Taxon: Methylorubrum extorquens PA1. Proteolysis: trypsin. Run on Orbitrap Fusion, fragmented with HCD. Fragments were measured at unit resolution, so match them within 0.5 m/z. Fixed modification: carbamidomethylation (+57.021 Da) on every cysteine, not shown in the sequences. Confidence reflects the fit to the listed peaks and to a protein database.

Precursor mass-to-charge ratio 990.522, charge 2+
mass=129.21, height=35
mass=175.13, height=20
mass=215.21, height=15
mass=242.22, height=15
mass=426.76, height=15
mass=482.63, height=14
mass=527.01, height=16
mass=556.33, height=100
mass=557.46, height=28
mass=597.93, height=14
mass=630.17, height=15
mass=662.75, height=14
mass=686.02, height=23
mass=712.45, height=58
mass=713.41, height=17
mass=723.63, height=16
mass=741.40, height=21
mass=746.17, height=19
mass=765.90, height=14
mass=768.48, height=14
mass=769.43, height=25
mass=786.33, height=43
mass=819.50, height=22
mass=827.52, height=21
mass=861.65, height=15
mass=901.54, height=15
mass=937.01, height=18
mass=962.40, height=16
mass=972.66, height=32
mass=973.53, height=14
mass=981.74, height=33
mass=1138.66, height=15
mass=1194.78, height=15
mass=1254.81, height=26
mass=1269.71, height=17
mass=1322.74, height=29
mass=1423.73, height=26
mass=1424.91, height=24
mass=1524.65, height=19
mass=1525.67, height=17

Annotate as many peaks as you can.
m/z 175.13: y1
m/z 242.22: b2
m/z 556.33: y4
m/z 557.46: b5
m/z 597.93: y10^2
m/z 712.45: y6
m/z 713.41: y6+i
m/z 768.48: b7-H2O
m/z 769.43: b7-NH3
m/z 786.33: b7
m/z 819.50: y14^2
m/z 827.52: y7
m/z 972.66: b9-H2O
m/z 981.74: prec-H2O^2
m/z 1194.78: y10
m/z 1322.74: y11
m/z 1423.73: y12
m/z 1424.91: y12+i
m/z 1524.65: y13
m/z 1525.67: y13+i

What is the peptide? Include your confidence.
{"IKTLTTQGFYDGVPFHR": "secure"}

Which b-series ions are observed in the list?
b2, b5 and b7.

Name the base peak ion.
At m/z 556.33: y4, corresponding to the last 4 residues (PFHR), charge 1+.

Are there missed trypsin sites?
1: after K2.

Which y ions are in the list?
y1, y4, y6, y7, y10, y11, y12, y13 and y14.